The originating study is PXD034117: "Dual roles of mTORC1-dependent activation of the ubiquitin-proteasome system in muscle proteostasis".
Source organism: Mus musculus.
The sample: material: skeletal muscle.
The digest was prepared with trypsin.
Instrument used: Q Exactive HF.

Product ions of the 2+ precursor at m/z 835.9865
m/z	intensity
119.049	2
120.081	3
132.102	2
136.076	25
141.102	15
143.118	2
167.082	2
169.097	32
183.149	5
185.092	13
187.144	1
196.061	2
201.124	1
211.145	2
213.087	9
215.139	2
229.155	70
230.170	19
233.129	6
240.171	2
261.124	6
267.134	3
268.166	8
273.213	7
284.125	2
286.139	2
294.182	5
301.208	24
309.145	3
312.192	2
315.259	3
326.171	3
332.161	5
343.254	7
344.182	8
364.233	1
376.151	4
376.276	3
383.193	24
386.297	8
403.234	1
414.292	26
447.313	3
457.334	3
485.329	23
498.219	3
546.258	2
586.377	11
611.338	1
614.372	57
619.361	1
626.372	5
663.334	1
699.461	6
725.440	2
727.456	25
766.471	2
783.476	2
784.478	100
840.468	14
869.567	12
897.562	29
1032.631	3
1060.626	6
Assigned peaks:
- y1, 132.10
- imm Y, 136.08
- int(PA-CO), 141.10
- int(PA), 169.10
- int(DP-CO), 185.09
- y2-H2O, 211.15
- int(DP), 213.09
- y2, 229.16
- whole tag, 230.17
- int(YP-CO), 233.13
- int(YP), 261.12
- int(PAV), 268.17
- a1, 273.21
- int(AVD), 286.14
- b1, 301.21
- y3-H2O, 326.17
- int(YPA), 332.16
- y3, 344.18
- int(PAVD), 383.19
- a2, 386.30
- b2, 414.29
- a3, 457.33
- b3, 485.33
- a4, 586.38
- y6, 611.34
- b4, 614.37
- a5, 699.46
- b5, 727.46
- b6-H2O, 766.47
- b6, 784.48
- a7, 869.57
- b7, 897.56
- a8, 1032.63
- b8, 1060.63
Likeliest peptide: [TMT6plex]-AIAELGIYPAVDPL (99%)
Modifications: a TMT 6/10/11-plex tag on the N-terminus | Elemental formula: C76[13C]4H128N15[15N]O22 | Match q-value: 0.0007 | Organism: Mus musculus | Measured neutral mass: 1669.958 Da